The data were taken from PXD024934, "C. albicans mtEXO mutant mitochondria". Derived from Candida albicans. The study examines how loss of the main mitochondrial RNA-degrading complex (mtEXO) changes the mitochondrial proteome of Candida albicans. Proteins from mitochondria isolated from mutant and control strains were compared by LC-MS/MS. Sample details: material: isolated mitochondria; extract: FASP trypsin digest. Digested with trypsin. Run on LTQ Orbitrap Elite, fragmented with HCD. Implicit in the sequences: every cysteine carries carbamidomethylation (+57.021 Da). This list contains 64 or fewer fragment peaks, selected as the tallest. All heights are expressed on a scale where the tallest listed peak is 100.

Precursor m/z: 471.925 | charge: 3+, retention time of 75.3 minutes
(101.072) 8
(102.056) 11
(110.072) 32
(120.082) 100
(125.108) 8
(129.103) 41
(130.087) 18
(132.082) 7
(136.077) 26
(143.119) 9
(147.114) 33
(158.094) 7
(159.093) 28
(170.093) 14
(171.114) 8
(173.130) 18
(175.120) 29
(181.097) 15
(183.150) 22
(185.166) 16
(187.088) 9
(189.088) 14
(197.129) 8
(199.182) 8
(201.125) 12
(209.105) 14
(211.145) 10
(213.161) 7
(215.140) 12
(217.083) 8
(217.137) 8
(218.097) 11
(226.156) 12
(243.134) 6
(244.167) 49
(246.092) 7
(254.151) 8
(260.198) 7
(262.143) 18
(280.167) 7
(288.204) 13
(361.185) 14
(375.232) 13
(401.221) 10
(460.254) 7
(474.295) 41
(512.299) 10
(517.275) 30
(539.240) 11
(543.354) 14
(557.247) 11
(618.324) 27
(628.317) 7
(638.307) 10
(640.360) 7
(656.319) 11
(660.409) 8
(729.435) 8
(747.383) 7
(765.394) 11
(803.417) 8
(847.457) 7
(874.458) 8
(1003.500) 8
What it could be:
1) LSPLEAYQHISR	firm
Modified residues: none | Formula: C63H100N18O19 | Bond coverage: 8 of 11 | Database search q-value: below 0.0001 | Source protein: Ribosome assembly protein 1 (RIA1, Q59WB7) | Species: Candida albicans | Neutral mass: 1412.753 Da | Order not shown by the fragments: L1-S2, P3-L4, I10-S11
Peaks accounted for: H immonium at 110.072, y1+ at 175.120, Y immonium at 136.077, a2+ at 173.130, y3+ at 375.232, b2+ at 201.125, E immonium at 102.056, y4+ at 512.299, y8+ at 1003.500, y6+ at 803.417, y7+ at 874.458, Q immonium at 101.072, b3-H2O+ at 280.167, y1-NH3+ at 158.094, y5+ at 640.360